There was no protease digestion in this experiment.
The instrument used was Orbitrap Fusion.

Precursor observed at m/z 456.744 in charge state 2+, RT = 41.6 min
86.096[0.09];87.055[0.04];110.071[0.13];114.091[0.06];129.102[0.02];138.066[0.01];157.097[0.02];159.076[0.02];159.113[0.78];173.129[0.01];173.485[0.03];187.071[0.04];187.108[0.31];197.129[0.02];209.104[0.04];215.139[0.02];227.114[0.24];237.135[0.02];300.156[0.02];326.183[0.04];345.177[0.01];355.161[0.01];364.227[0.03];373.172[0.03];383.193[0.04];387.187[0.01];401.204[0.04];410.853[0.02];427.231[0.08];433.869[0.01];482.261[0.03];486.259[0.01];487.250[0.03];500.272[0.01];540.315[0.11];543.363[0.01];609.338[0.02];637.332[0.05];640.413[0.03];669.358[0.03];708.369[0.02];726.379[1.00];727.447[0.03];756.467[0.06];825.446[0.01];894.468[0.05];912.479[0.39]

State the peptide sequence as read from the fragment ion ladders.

Precursor at m/z 456.744 and 2+, hence neutral mass 911.473 Da.

Stepping through the y ions from the C-terminus, beginning from water plus a proton (19.018):
y2 227.114: +208.096 = a gap (could be A + H, in either order)
y3 326.183: +99.069 = V
y4 427.231: +101.048 = T
y5 540.315: +113.084 = L/I
y6 669.358: +129.043 = E
y7 726.379: +57.021 = G
y8 825.446: +99.067 = V
From the final y ion to the full peptide (MH+): 87.03 = S

Here is the b series, read from the N-terminus and starting from a proton (1.007):
b2 187.108: +186.101 = a gap (could be S + V, in either order)
b? 373.172: +186.064 = a gap (could be W, or A + D, or E + G, in either order)
b? 486.259: +113.087 = L/I

The steps fix SVGELTV[208.096 Da], where a mass stands for residues that they leave open. L = Leu or Ile.

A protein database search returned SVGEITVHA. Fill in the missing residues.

HA weighs 208.096, for the gap of 208.096.
The peptide's calculated mass is 911.471 Da.

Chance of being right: 99%
Fragment assignments: y2 at 227.114, y3 at 326.183, y4 at 427.231, y5 at 540.315, y6 at 669.358, y7 at 726.379, y8 at 825.446, b2 at 187.108, b4 at 373.172, b5 at 486.259, y2-H2O at 209.104, y7-H2O at 708.369, b4-H2O at 355.161, a2 at 159.113, a4 at 345.177, parent at 912.479, int(VG-CO) at 129.102, int(VG) at 157.097, int(GE-CO) at 159.076, int(GE) at 187.071, int(IT-H2O) at 197.129, int(IT) at 215.139, int(VH) at 237.135, int(GEI) at 300.156, int(GEIT) at 401.204, L/I immonium at 86.096, H immonium at 110.071